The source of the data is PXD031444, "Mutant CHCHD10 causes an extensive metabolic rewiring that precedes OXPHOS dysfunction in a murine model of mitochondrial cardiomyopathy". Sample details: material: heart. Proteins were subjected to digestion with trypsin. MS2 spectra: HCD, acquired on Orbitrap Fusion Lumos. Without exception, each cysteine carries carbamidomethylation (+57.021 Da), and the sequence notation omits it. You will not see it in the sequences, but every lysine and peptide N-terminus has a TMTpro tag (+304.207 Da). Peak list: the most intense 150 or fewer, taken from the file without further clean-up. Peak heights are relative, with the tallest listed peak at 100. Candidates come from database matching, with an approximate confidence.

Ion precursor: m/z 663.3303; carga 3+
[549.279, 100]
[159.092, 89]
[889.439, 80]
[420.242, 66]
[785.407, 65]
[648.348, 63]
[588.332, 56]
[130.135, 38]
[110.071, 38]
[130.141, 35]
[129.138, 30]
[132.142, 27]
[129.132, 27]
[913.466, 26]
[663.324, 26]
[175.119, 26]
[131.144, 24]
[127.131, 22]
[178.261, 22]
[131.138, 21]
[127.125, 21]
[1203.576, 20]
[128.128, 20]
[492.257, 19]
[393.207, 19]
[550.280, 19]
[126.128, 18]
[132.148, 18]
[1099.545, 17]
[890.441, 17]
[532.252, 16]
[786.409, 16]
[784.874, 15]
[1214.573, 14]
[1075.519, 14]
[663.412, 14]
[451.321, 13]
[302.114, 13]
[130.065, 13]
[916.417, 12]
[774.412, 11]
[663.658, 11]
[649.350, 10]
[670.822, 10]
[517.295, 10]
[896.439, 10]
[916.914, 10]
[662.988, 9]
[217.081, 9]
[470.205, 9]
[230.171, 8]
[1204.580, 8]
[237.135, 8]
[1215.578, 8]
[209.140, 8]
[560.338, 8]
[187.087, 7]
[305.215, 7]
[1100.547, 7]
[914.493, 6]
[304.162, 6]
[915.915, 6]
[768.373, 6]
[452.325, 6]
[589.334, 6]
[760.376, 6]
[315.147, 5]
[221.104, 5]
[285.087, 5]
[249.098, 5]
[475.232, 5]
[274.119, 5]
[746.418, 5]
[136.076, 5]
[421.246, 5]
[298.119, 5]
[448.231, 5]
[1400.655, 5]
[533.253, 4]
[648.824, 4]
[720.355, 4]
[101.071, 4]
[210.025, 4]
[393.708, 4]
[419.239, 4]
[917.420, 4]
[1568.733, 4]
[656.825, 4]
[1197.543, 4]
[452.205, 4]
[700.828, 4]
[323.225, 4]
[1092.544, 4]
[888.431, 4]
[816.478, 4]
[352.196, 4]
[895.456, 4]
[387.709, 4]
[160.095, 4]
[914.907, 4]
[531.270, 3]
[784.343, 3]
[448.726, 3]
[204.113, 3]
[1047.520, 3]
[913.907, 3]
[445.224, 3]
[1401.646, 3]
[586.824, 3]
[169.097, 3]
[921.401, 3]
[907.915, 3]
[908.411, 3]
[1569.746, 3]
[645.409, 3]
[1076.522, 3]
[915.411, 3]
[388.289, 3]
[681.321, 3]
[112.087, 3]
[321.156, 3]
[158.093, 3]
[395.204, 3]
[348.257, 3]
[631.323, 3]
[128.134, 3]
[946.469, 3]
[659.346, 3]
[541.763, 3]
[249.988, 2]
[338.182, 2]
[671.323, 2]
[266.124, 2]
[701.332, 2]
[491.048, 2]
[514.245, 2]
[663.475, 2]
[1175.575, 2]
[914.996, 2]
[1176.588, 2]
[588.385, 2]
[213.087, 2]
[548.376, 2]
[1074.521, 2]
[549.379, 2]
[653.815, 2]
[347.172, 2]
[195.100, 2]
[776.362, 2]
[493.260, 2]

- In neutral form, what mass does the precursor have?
  Subtract 1.00728 from the m/z and multiply the result by 3: 1986.969 Da.

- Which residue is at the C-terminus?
  Arginine, i.e. R.

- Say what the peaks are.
    101.071 imm. Q
  110.071 imm. H
  112.087 imm. R-NH3
  126.128 reporter ion
  127.125 reporter ion
  127.131 reporter ion
  128.128 reporter ion
  128.134 reporter ion
  129.132 reporter ion
  129.138 reporter ion
  130.135 reporter ion
  130.141 reporter ion
  131.138 reporter ion
  131.144 reporter ion
  132.142 reporter ion
  132.148 reporter ion
  136.076 imm. Y
  158.093 y1-NH3
  159.092 imm. W
  160.095 imm. W M+1
  169.097 internal PA
  175.119 y1
  209.140 internal HV-CO
  237.135 internal HV
  266.124 internal QH
  274.119 internal WD-CO
  302.114 internal WD
  305.215 whole tag
  315.147 internal WQ
  321.156 y2-NH3
  338.182 y2
  393.207 y7²⁺
  393.708 y7²⁺ M+1
  395.204 y3
  420.242 b1
  421.246 b1 M+1
  448.726 y8-NH3²⁺
  452.205 internal WQH
  470.205 internal PAWD
  475.232 y4-NH3
  492.257 y4
  493.260 y4 M+1
  517.295 b2
  532.252 y5-NH3
  533.253 y5-NH3 M+1
  541.763 y9-NH3²⁺
  549.279 y5
  550.280 y5 M+1
  560.338 a3
  588.332 b3
  589.334 b3 M+1
  631.323 y6-NH3
  648.348 y6
  649.350 y6 M+1
  670.822 b8²⁺
  671.323 b8²⁺ M+1
  700.828 y11²⁺
  701.332 y11²⁺ M+1
  720.355 b9²⁺
  746.418 a4
  768.373 y7-NH3
  774.412 b4
  776.362 y13-NH3²⁺
  784.343 internal PAWDWQ
  784.874 y13²⁺
  785.407 y7
  786.409 y7 M+1
  889.439 b5
  890.441 b5 M+1
  896.439 y8-NH3
  913.466 y8
  1047.520 a6
  1075.519 b6
  1076.522 b6 M+1
  1099.545 y9
  1100.547 y9 M+1
  1175.575 a7
  1176.588 a7 M+1
  1197.543 y10-NH3
  1203.576 b7
  1204.580 b7 M+1
  1214.573 y10
  1215.578 y10 M+1
  1400.655 y11
  1401.646 y11 M+1
  1568.733 y13
  1569.746 y13 M+1

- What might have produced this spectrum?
  DPAWDWQHVGPGYR
Est. probability: 99%

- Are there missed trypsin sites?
  No, none.

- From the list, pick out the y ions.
  y1, y2, y3, y4, y5, y6, y7, y8, y9, y10, y11 and y13.